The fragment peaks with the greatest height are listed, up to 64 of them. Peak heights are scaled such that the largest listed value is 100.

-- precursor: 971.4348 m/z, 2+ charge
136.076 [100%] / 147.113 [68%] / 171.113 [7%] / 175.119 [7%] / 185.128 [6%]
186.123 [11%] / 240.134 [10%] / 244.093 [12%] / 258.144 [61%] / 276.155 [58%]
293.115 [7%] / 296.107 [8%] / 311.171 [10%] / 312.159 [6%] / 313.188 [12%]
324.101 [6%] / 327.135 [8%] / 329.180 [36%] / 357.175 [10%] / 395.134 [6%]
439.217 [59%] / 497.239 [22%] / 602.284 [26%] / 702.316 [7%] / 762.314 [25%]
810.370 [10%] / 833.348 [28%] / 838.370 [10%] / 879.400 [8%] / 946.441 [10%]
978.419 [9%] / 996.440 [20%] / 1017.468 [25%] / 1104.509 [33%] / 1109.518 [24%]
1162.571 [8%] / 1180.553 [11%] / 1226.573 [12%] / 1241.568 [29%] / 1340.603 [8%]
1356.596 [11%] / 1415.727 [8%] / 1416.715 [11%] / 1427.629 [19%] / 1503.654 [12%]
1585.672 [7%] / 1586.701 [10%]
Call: ADGLGTADHSALAC(cam)YYEK - 0.99
Formula: C83H124N22O30S | Theoretical neutral mass: 1940.8574 Da | Explained intensity: 87% | Bond coverage: 14 of 17 | Taxon: Escherichia coli
Interpreted peaks:
136.076 [100%] "immonium Y" / 147.113 [68%] "y(1)" / 171.113 [7%] "int. GL" / 175.119 [7%] "none" / 185.128 [6%] "int. AL"
186.123 [11%] "none" / 240.134 [10%] "none" / 244.093 [12%] "b(3)" / 258.144 [61%] "y(2)-18" / 276.155 [58%] "y(2)"
293.115 [7%] "int. YE" / 296.107 [8%] "int. C(cam)Y-28" / 311.171 [10%] "none" / 312.159 [6%] "none" / 313.188 [12%] "none"
324.101 [6%] "int. C(cam)Y" / 327.135 [8%] "int. YY" / 329.180 [36%] "a(4)" / 357.175 [10%] "b(4)" / 395.134 [6%] "none"
439.217 [59%] "y(3)" / 497.239 [22%] "b(6)-18" / 602.284 [26%] "y(4)" / 702.316 [7%] "none" / 762.314 [25%] "y(5)"
810.370 [10%] "a(9)" / 833.348 [28%] "y(6)" / 838.370 [10%] "b(9)" / 879.400 [8%] "none" / 946.441 [10%] "y(7)"
978.419 [9%] "b(11)-18" / 996.440 [20%] "b(11)" / 1017.468 [25%] "y(8)" / 1104.509 [33%] "y(9)" / 1109.518 [24%] "b(12)"
1162.571 [8%] "b(13)-18" / 1180.553 [11%] "b(13)" / 1226.573 [12%] "none" / 1241.568 [29%] "y(10)" / 1340.603 [8%] "b(14)"
1356.596 [11%] "y(11)" / 1415.727 [8%] "none" / 1416.715 [11%] "none" / 1427.629 [19%] "y(12)" / 1503.654 [12%] "b(15)"
1585.672 [7%] "y(14)" / 1586.701 [10%] "none"

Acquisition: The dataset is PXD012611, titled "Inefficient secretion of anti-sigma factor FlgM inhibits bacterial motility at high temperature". Species of origin: Escherichia coli. Recorded for this sample: run type: fraction series; material: cells; pool: peptides of all growth temperatures (37°C and 42°C); extract: high pH reversed-phase peptide fraction. The peptides result from digestion with trypsin. These spectra were measured on Q Exactive.